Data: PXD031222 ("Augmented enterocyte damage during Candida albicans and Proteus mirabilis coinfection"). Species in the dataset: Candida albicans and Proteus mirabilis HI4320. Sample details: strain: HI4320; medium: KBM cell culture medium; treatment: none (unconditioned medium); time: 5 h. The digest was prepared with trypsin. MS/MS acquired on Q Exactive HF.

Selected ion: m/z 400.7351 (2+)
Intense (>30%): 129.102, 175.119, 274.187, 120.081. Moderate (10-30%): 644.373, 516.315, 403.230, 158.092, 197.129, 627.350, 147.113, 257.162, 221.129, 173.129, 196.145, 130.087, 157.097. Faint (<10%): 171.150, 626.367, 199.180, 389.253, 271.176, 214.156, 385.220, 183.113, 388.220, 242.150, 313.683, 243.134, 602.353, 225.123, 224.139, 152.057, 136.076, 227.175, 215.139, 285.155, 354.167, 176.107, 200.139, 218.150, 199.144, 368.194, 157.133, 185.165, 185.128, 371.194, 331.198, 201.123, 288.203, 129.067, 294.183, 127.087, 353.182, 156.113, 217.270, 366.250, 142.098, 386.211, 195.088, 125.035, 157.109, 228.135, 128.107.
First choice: GVQLEVR (very strong, 99%)
Monoisotopic mass: 799.4552 Da
Backbone bonds with an ion: 5 of 6
Taxon: Proteus mirabilis
Observed mass: 799.456 Da
Annotated peaks: a2 (129.102) | b2 (157.097) | y1-18 (157.109) | y1-17 (158.092) | y1 (175.119) | int(VQ-28) (200.139) | int(QL-28) (214.156) | int(LE-28) (215.139) | int(LE-18) (225.123) | int(VQ) (228.135) | int(QL) (242.150) | int(LE) (243.134) | a3 (257.162) | y2 (274.187) | b3 (285.155) | y5-18^2+ (313.683) | int(QLE-18) (353.182) | int(QLE) (371.194) | y3-18 (385.220) | y3 (403.230) | y4 (516.315) | y5-18 (626.367) | y5-17 (627.350) | y5 (644.373)